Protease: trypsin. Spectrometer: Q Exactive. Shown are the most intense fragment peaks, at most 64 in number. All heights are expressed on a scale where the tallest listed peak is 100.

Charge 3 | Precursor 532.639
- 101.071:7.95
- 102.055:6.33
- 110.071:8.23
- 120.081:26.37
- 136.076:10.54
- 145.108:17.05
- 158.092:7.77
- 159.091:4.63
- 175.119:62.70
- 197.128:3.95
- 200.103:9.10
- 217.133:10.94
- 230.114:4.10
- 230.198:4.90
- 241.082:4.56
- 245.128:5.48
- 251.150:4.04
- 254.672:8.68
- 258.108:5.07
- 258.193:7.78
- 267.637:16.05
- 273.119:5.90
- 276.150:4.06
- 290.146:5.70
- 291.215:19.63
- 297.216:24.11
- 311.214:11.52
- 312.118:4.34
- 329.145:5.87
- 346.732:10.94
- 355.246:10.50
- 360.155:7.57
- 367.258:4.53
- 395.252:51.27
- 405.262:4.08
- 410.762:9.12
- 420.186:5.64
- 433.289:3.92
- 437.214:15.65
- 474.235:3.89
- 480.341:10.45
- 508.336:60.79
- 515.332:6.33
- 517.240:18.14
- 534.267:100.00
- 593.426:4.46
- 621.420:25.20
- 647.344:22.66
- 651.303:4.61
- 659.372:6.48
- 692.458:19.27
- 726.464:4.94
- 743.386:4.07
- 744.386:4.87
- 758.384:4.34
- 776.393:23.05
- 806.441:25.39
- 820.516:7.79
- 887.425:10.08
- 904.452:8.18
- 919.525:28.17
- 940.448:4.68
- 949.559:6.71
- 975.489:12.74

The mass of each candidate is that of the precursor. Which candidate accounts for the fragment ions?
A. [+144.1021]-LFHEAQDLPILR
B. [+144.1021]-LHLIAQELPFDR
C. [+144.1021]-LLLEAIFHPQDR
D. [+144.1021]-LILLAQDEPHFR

Result: B, [+144.1021]-LHLIAQELPFDR. Matched b and y ions by option: 4 for A, 19 for B, 3 for C and 2 for D.

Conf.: 0.99
Annotated peaks: 175.119 is y1; 290.146 is y2; 437.214 is y3; 534.267 is y4; 267.637 is y4(2+); 776.393 is y6; 904.452 is y7; 975.489 is y8; 258.193 is b1; 395.252 is b2; 508.336 is b3; 254.672 is b3(2+); 621.420 is b4; 311.214 is b4(2+); 692.458 is b5; 346.732 is b5(2+); 820.516 is b6; 410.762 is b6(2+); 949.559 is b7; 158.092 is y1-NH3; 273.119 is y2-NH3; 420.186 is y3-NH3; 517.240 is y4-NH3; 758.384 is y6-H2O; 887.425 is y7-NH3; 230.198 is a1; 367.258 is a2; 480.341 is a3; 593.426 is a4; 200.103 is AQ internal; 217.133 is PF-CO internal; 230.114 is QE-CO internal; 245.128 is PF internal; 251.150 is HL internal; 258.108 is QE internal; 329.145 is AQE internal; 360.155 is PFD internal; 101.071 is immonium Q; 102.055 is immonium E; 110.071 is immonium H; 120.081 is immonium F; 145.108 is whole tag